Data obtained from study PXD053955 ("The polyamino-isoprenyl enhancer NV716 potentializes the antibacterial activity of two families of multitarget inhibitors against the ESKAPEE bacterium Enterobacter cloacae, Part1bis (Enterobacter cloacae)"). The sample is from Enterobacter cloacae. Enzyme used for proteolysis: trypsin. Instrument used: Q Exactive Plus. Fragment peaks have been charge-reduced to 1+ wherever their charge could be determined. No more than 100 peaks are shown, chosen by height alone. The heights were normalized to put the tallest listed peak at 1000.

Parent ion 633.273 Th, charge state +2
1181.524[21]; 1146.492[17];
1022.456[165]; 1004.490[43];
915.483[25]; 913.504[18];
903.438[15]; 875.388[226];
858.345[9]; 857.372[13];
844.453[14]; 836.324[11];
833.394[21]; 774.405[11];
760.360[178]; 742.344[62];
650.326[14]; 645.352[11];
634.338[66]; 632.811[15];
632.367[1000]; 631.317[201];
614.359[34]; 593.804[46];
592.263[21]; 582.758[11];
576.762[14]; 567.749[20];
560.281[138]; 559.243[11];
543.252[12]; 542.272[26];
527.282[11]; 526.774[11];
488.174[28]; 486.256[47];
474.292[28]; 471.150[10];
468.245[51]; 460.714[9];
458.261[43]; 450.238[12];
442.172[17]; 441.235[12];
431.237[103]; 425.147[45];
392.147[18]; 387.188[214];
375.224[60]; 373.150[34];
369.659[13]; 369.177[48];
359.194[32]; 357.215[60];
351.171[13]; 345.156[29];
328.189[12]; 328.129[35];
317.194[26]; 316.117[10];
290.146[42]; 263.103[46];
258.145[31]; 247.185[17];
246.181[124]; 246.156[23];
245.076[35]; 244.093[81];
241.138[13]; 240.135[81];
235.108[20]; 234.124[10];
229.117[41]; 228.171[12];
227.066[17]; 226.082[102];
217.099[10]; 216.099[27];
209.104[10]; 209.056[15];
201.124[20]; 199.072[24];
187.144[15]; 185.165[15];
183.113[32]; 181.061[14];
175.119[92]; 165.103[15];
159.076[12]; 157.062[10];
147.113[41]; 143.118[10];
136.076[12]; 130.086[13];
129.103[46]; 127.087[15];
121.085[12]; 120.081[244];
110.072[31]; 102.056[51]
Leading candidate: ENFDEAENAAR - 0.99
Elemental formula: C51H76N16O22; Matched intensity: 40%; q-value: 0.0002; Protein: Guanosine-5'-triphosphate,3'-diphosphate pyrophosphatase (gppA, A0ABD0BRN0); Protein positions: 180-190; Taxon: Enterobacter cloacae
Matched peaks: 175.119 [y1 +R], 246.156 [y2 +A], 317.194 [y3 +A], 431.237 [y4 +N], 560.281 [y5 +E], 631.317 [y6 +A], 760.360 [y7 +E], 875.388 [y8 +D], 1022.456 [y9 +F], 244.093 [b2 +EN], 542.272 [y5-H2O], 543.252 [y5-NH3], 742.344 [y7-H2O], 857.372 [y8-H2O], 226.082 [b2-H2O], 227.066 [b2-NH3], 373.150 [b3-H2O], 488.174 [b4-H2O], 102.056 [a1], 216.099 [a2], 235.108 [internal-FD-CO], 245.076 [internal-DE], 263.103 [internal-FD], 316.117 [internal-DEA], 392.147 [internal-FDE], 120.081 [Imm-F], 121.085 [Imm-F iso1]